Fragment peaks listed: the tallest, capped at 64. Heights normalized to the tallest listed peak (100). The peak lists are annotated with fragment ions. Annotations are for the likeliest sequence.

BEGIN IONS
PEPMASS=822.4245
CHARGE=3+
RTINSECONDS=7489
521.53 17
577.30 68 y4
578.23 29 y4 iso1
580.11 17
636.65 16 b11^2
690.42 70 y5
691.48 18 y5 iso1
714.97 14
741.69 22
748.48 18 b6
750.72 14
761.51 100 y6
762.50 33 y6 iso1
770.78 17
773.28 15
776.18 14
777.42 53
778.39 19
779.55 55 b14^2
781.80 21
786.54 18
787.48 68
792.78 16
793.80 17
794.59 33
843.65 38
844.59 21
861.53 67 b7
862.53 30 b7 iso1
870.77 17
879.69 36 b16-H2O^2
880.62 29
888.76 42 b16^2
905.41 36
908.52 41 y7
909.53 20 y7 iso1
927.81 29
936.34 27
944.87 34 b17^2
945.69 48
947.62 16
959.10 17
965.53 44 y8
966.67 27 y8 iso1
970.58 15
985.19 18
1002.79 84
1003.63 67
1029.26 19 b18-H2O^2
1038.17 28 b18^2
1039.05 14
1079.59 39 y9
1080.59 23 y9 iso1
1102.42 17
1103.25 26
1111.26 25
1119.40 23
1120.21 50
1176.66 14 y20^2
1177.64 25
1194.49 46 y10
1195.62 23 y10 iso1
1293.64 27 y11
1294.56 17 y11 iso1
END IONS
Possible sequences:
1) INPQH[+57.0215]TIPTLVDNGFALWESR [35%]
2) LNPQH[+57.0215]TIPTLVDNGFAIWESR [35%]
Leucine and isoleucine cannot be told apart here.
Precursor neutral mass: 2464.252 Da

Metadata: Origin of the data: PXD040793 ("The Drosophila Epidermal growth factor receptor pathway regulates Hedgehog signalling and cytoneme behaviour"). Species of origin: Drosophila melanogaster. The sample: material: whole larvae; genotype: act-Gal4, Gal80ts > UAS-Ihog-RFP; treatment: RFP-Trap pull-down of Ihog-RFP; time: 18 h transgene expression; extract: RFP-Trap immunoprecipitate. Digestion enzyme: trypsin. Spectra were acquired by CID fragmentation; the instrument was LTQ Orbitrap Velos. The fragment scans are low resolution (about ±0.5 m/z).